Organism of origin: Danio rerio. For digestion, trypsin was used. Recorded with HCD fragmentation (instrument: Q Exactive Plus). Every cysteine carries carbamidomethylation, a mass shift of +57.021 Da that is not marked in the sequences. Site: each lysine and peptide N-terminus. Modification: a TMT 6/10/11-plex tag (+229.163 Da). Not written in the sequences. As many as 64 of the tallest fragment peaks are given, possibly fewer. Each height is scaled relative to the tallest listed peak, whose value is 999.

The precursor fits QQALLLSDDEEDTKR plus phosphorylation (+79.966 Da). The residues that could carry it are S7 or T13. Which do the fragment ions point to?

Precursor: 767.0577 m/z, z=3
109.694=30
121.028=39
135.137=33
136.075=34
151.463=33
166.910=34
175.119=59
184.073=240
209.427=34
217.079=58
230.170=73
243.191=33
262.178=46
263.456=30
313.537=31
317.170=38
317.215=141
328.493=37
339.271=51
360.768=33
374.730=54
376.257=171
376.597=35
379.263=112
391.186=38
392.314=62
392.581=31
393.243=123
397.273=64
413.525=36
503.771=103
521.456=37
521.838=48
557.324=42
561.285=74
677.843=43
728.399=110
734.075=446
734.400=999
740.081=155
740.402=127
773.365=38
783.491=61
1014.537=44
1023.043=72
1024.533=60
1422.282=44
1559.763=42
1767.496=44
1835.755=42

The site is S7, that is, QQALLLS(ph)DDEEDTKR. A modification at S7 accounts for y3++ at 317.215, y6++ at 503.771 and y7++ at 561.285, whereas one at T13 does not.

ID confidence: confident
Fragment ions:
| m/z | ion |
|---|---|
| 734.400 | parent-H3PO4+++ |
| 317.215 | y3++ |
| 503.771 | y6++ |
| 561.285 | y7++ |
| 230.170 | whole tag |
| 783.491 | b5 |
| 175.119 | y1 |
| 374.730 | y4++ |
| 557.324 | b3 |